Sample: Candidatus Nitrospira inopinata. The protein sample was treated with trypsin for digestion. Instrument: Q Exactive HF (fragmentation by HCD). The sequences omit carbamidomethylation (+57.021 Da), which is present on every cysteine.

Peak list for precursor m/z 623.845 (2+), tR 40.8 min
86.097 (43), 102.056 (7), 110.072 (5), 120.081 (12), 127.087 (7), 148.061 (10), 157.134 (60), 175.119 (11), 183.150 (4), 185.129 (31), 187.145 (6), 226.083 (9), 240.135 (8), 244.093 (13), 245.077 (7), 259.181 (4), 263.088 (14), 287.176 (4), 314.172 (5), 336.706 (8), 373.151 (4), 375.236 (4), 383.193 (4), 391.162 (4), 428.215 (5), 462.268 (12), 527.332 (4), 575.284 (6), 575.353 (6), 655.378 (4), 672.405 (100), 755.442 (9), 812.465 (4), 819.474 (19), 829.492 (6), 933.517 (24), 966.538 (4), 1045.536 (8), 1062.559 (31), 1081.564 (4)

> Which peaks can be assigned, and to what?
175.119 y1 +R, 375.236 y3 +SL, 462.268 y4 +S, 575.353 y5 +I, 672.405 y6 +P, 336.706 y6 2+, 819.474 y7 +F, 933.517 y8 +N, 1062.559 y9 +E, 185.129 b2 +AI, 314.172 b3 +E, 428.215 b4 +N, 575.284 b5 +F, 655.378 y6-NH3, 1045.536 y9-NH3, 157.134 a2, 226.083 int(EN-H2O), 244.093 int(EN), 373.151 int(ENF-H2O), 391.162 int(ENF), 86.097 imm L/I, 102.056 imm E, 120.081 imm F

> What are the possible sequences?
AIENFPISSLR
Assignment confidence: very strong, 99%

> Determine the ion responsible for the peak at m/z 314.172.
That's b3 at m/z 314.172, in other words the first 3 residues (AIE), charge 1+.

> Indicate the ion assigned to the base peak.
m/z 672.405 corresponds to y6, i.e. the last 6 residues (PISSLR), charge 1+.